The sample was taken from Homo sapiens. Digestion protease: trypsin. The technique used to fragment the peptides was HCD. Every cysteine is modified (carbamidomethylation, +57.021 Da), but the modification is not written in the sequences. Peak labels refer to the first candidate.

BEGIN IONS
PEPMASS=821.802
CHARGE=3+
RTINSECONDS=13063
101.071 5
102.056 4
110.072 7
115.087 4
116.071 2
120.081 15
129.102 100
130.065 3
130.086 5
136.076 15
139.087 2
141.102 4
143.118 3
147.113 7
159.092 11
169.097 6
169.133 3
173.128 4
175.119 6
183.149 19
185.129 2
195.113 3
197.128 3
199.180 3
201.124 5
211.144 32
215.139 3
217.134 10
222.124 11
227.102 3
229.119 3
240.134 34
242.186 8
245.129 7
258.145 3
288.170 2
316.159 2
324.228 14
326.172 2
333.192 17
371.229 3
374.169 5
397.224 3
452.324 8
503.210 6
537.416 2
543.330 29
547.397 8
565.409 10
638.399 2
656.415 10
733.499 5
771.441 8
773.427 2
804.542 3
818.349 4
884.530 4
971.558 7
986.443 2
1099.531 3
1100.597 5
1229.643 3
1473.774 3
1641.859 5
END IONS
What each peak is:
| m/z | ion |
|---|---|
| 147.11 | y1 |
| 333.19 | y2 |
| 543.33 | y4 |
| 656.42 | y5 |
| 771.44 | y6 |
| 884.53 | y7 |
| 971.56 | y8 |
| 1100.60 | y9 |
| 1229.64 | y10 |
| 1473.77 | y12 |
| 1641.86 | y14 |
| 258.15 | b2 |
| 129.10 | y1-H2O |
| 130.09 | y1-NH3 |
| 240.13 | b2-H2O |
| 169.10 | b3-H2O 2+ |
| 804.54 | b7-H2O |
| 102.06 | a1 |
| 324.23 | int PLI |
| 326.17 | int DLP |
| 374.17 | int PFE |
| 397.22 | int PLW |
| 452.32 | int KPLI |
| 565.41 | int PLIKL |
| 120.08 | Imm-F |
| 159.09 | Imm-W |
Candidates:
1. EKPLIKLPAPFEESLDLPLWK [secure]
Modifications: none | Chemical formula: C119H187N25O31 | Theoretical neutral mass: 2462.3825 Da | Explained intensity: 60% | Neutral mass: 2462.384 Da